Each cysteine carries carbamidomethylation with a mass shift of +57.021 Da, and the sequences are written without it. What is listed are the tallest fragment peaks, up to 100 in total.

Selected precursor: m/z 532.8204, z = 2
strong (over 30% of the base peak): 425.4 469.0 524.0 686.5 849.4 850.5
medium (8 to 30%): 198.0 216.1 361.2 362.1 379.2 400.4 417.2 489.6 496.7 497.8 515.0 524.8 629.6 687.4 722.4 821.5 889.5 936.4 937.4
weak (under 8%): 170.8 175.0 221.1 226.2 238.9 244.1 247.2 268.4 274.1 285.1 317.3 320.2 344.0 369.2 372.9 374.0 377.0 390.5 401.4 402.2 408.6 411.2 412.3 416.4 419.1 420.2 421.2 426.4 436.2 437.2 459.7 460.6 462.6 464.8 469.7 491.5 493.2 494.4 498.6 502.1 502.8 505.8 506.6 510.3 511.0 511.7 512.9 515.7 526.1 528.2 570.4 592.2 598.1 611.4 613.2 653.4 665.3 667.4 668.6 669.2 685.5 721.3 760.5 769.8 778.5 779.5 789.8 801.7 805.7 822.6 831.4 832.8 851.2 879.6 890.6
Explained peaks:
  400.4 y3 +RPK
  629.6 y5 +TK
  686.5 y6 +G
  849.4 y7 +Y
  425.4 y7^2+
  489.6 y8^2+ +K
  216.1 b2 +SK
  379.2 b3 +Y
  821.5 b7
  226.2 y2-H2O
  611.4 y5-H2O
  831.4 y7-H2O
  198.0 b2-H2O
  361.2 b3-H2O
  362.1 b3-NH3
  524.0 precursor-H2O^2+
  687.4 y6 isotope
  822.6 b7 isotope
  850.5 y7 isotope
Assignment: SKYGTKRPK
Confidence in the match: 0.99
Monoisotopic mass: 1063.6138 Da
Mass error: +11.7 ppm
Explained intensity: 55%
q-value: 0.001
Neutral mass: 1063.626 Da

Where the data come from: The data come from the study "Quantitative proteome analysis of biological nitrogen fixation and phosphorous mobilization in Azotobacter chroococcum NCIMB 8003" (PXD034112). Recorded for this sample: organism: Azotobacter chroococcum; strain: NCIMB 8003; material: cells. Protease used: trypsin. Instrument and fragmentation method: Orbitrap Fusion, CID. Fragment masses are of low resolution, good to about 0.5 m/z.